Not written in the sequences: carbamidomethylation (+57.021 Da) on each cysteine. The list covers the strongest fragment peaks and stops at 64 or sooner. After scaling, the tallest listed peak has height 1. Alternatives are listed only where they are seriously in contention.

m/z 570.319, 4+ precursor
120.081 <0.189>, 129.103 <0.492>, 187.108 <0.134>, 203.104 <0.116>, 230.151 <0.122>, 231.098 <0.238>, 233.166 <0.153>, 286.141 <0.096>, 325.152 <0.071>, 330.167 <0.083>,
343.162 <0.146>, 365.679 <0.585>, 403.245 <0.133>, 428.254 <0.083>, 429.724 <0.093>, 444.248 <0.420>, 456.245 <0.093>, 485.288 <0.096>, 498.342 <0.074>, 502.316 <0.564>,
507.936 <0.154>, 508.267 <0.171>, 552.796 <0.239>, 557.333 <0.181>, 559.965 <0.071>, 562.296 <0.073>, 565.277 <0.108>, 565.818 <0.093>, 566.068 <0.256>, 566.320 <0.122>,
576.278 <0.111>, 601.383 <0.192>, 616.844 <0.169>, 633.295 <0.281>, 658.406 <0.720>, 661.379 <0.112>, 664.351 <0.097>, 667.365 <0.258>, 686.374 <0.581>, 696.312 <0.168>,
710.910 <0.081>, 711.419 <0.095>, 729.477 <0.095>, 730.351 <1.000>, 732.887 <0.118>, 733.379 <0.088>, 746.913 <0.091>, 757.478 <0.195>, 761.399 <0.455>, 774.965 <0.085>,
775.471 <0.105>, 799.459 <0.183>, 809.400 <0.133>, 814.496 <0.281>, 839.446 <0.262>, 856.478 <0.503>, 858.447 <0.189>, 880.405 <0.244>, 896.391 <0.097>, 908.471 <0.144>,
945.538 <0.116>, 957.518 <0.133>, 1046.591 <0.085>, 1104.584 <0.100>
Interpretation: RVFVVGVGMTKFVKPGAENSR
How sure: confident, 99%
Formula: C102H168N30O27S
Monoisotopic mass: 2277.2416 Da
Share of listed intensity explained: 62%
Bond coverage: 14 of 20
Protein: Sterol carrier protein 2 (SCP2, P22307)
Organism: Homo sapiens
Order taken from the database: R1-F3, A17-R21
Ions assigned:
mz,ion
730.351,y7
658.406,b6
365.679,y7++
502.316,b4
761.399,y14++
633.295,y6
814.496,b8
839.446,y16++
667.365,y12++
566.068,precursor-NH3++++
552.796,y10++
757.478,b7
601.383,b5
120.081,imm F
858.447,y8
508.267,y14+++ M+1
616.844,y11++
507.936,y14+++
403.245,b3
957.518,y9
230.151,internal TK
566.320,precursor-NH3++++ M+1
732.887,y13++
945.538,b9
661.379,b12++
576.278,y5
775.471,b14++ M+1
1104.584,y10
485.288,b4-NH3
729.477,a7
565.818,precursor-H2O++++
429.724,y8++
1046.591,b10
774.965,b14++
710.910,b13++
559.965,y16+++

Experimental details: This one is from Homo sapiens. Protein cleavage by trypsin. MS2 fragmentation method: HCD.